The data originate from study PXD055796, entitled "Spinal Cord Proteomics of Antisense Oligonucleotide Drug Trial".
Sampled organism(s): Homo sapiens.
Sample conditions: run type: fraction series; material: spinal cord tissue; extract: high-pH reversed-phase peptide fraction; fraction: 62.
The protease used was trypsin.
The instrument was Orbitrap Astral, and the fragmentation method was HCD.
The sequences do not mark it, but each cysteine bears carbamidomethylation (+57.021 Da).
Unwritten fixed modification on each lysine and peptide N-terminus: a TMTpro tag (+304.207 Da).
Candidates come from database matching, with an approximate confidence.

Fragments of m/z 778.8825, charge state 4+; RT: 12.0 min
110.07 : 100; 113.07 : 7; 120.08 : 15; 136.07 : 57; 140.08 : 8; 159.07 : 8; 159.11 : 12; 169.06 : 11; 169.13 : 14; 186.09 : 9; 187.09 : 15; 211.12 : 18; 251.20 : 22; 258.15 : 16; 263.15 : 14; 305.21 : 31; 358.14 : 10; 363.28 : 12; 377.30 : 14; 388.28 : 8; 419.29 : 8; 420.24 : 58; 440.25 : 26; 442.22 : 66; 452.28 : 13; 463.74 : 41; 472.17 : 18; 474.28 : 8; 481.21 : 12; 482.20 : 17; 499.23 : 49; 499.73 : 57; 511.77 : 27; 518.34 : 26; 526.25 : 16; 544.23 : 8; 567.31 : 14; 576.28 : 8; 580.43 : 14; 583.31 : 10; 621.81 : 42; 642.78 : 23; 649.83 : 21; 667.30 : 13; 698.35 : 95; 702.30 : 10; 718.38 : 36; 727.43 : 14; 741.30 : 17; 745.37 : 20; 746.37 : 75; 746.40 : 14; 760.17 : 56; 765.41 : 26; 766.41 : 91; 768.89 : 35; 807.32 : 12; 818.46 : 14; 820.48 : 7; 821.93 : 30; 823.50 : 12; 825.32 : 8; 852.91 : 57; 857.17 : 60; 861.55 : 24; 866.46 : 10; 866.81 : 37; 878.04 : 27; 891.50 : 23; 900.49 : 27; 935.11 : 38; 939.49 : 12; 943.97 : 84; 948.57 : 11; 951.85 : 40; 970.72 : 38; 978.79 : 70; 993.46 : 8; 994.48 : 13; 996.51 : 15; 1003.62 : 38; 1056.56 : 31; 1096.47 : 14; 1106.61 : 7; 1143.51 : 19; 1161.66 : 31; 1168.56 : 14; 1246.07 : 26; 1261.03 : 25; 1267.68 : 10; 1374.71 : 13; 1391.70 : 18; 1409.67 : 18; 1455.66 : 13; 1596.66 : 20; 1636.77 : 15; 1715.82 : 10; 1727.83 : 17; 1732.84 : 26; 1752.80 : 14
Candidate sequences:
- DYYHDLDPEEARDWLYFEK - fairly high, 90%
Modified residues: only the fixed ones
Calculated monoisotopic mass: 3111.5111 Da
Matched intensity: 28%
Cleavages seen: 8 of 18
Source protein: Heat shock 70 kDa protein 12B (HSPA12B, Q96MM6)
Location: 124-142
Protein's organism: Homo sapiens
Residues the ladder does not order: L6-D7, P8-E10, A11-Y16, F17-K19
Identified fragments:
727.43: y3
766.41: y9²⁺
943.97: y12²⁺
420.24: b1
583.31: b2
746.37: b3
442.22: b4²⁺
499.73: b5²⁺
821.93: y10-H2O²⁺
481.21: int HDLD
110.07: immonium H
120.08: immonium F
136.07: immonium Y
305.21: intact tag